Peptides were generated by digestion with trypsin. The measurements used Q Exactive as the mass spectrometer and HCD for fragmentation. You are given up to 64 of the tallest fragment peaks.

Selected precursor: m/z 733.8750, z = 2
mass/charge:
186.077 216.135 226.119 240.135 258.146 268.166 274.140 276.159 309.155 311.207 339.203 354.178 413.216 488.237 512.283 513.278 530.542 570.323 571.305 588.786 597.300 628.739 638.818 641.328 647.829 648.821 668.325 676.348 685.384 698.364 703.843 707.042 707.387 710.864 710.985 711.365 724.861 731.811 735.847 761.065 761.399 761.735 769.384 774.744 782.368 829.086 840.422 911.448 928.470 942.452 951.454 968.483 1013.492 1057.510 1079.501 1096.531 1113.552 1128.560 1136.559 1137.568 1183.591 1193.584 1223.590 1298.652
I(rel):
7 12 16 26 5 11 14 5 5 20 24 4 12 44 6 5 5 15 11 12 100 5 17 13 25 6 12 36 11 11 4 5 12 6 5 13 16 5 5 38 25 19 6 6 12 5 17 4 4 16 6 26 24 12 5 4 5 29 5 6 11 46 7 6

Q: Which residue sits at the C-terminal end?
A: That is proline (P).

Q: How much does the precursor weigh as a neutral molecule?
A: The neutral mass is 1465.735 Da, from (m/z − 1.00728) × 2.

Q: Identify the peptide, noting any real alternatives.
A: APAVAEENPKESKP (confident, 99%)

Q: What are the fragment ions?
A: 240.14 b3; 268.17 internal PAV; 311.21 a4; 339.20 b4; 570.32 y5-H2O; 571.31 y5-NH3; 641.33 y12-NH3^2; 668.33 b7; 676.35 b13^2; 685.38 y6; 698.36 y13^2; 724.86 parent-H2O^2; 782.37 b8; 911.45 y8-NH3; 928.47 y8; 1057.51 y9; 1128.56 y10; 1136.56 b11; 1137.57 b11+i; 1223.59 b12; 1298.65 y12

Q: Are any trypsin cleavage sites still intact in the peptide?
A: n = 1; after K10.

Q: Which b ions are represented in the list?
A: b3, b4, b7, b8, b11, b12 and b13.

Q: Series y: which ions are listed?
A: y6, y8, y9, y10, y12 and y13.

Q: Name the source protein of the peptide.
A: Insulin-like growth factor-binding protein 6 (IGFBP6, P24592), residues 109 to 122.